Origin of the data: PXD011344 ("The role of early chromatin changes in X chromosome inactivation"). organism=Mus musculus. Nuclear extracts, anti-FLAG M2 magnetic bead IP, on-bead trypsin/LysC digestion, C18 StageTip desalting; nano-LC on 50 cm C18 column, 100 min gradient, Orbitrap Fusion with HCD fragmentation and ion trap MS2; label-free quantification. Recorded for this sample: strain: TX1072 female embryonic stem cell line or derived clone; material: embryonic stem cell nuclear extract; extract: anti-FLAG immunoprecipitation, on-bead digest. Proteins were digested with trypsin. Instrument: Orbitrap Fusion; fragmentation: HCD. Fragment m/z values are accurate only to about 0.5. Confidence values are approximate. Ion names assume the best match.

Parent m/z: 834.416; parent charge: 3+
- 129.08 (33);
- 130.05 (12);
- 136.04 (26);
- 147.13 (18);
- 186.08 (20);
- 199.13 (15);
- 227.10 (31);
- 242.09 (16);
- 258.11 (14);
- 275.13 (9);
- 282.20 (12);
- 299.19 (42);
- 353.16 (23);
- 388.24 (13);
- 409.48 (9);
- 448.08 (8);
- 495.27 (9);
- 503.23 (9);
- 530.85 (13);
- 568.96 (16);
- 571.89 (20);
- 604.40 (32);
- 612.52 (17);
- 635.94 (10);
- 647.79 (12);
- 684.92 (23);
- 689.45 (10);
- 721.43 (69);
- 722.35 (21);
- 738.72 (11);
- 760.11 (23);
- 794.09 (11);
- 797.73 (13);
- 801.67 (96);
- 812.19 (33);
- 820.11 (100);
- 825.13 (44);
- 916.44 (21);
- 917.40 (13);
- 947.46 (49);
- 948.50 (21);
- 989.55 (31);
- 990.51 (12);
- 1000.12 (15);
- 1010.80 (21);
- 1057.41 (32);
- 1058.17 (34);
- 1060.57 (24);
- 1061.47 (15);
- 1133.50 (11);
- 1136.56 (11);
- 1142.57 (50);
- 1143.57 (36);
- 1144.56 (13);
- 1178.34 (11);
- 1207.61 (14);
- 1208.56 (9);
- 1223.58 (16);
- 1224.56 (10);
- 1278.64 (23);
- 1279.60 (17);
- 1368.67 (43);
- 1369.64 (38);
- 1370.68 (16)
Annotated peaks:
y1 147.13
y2 275.13
y3 388.24
y4 503.23
y6 689.45
y7^2 409.48
y9 989.55
y9^2 495.27
y10 1060.57
y11 1223.58
y11^2 612.52
y12^2 647.79
y18^3 635.94
y19^2 1010.80
y21^3 760.11
y22^3 797.73
b3 353.16
b5^2 299.19
b10 1136.56
b10^2 568.96
b11 1207.61
b11^2 604.40
b12 1278.64
b13^2 721.43
b19^2 1000.12
b20^2 1057.41
b22^2 1178.34
y1-18 129.08
y2-17 258.11
imm(Y) 136.04
y10+i 1061.47
b11+i 1208.56
y11+i 1224.56
b12+i 1279.60
Top candidate: [-17.0265]-QLQEDAARLQAAYAGDKADDIQK
Confidence: 0.99
Next best: none in contention
Modified residues: cyclisation to pyroglutamate on the N-terminus | Calculated monoisotopic mass: 2500.2194 Da | Intensity explained: 44% | Backbone bonds with an ion: 16 of 22 | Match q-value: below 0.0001 | Source protein: Spectrin beta chain, non-erythrocytic 1 (Sptbn1, Q62261) | Protein positions: 1862-1884 | Observed mass: 2500.226 Da